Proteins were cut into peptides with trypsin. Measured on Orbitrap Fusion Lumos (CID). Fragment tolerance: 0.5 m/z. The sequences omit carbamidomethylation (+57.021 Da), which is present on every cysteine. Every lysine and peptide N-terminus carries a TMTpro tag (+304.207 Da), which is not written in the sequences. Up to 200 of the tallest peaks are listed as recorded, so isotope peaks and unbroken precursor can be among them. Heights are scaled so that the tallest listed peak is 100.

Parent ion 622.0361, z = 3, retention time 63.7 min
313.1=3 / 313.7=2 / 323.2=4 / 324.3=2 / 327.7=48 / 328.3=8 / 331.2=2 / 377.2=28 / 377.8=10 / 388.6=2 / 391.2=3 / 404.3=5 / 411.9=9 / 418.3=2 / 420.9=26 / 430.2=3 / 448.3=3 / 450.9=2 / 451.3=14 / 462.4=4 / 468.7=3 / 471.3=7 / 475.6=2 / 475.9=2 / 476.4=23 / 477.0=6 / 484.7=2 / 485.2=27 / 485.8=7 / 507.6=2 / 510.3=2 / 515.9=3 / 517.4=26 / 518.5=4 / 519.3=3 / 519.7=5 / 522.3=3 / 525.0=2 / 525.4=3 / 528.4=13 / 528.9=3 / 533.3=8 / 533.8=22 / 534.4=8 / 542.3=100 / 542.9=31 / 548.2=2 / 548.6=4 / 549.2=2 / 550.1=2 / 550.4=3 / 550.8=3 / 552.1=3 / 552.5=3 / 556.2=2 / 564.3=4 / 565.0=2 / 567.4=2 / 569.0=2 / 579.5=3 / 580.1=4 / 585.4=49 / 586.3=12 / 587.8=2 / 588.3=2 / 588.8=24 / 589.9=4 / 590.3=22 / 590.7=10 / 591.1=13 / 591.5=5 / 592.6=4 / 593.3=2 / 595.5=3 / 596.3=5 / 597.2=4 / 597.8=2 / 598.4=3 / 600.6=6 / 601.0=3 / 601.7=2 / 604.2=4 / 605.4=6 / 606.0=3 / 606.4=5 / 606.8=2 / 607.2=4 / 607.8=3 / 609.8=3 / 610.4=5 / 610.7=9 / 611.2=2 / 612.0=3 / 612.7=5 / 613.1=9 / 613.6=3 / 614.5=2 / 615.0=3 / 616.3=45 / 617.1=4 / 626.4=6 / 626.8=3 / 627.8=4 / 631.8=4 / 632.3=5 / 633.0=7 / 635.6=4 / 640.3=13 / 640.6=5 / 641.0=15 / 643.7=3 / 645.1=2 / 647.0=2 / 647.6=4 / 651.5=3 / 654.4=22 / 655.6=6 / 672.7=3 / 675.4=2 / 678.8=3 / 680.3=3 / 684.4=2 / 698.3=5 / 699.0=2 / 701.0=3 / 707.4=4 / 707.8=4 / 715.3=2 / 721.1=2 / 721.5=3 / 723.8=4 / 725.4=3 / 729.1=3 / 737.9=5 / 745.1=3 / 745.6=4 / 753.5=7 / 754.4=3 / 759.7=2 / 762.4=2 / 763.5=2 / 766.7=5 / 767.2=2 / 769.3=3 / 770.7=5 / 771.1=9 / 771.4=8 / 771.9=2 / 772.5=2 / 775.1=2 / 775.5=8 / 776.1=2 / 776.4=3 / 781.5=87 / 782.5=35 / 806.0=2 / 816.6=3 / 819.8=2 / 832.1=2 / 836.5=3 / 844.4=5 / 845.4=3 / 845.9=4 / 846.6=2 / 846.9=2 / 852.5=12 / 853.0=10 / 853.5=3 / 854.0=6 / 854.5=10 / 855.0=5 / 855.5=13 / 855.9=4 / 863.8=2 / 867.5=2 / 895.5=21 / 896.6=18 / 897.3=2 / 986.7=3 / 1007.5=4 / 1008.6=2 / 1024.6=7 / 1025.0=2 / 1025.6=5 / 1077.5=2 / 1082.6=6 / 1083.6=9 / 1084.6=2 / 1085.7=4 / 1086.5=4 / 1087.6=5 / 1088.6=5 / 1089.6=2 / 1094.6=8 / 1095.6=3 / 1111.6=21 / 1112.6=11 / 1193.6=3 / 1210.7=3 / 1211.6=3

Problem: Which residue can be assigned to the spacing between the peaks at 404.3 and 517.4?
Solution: The spacing comes out at 113.1. That corresponds to leucine or isoleucine (L/I), residue mass 113.1.

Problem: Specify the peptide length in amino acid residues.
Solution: 14 residues long.

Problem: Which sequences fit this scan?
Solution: {"VLHVSENPVPLTVR": "99%"}

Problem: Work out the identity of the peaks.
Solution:
mz,ion
327.7,b3²⁺
377.2,b4²⁺
404.3,b1
420.9,b5²⁺
485.2,b6²⁺
517.4,b2
518.5,b2+i
542.3,b7²⁺
585.4,y5
586.3,y5+i
591.1,b8²⁺
616.3,precursor-H2O³⁺
640.3,b9²⁺
654.4,b3
655.6,b3+i
781.5,y7
782.5,y7+i
895.5,y8
1024.6,y9
1083.6,b7
1084.6,b7+i
1111.6,y10
1112.6,y10+i
1210.7,y11
1211.6,y11+i

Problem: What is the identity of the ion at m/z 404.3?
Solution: Assignment for m/z 404.3: b1, i.e. the first residue (V), charge 1+.

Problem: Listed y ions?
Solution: y5, y7, y8, y9, y10 and y11.

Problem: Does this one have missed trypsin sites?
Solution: No.

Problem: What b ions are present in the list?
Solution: b1, b2, b3, b4, b5, b6, b7, b8 and b9.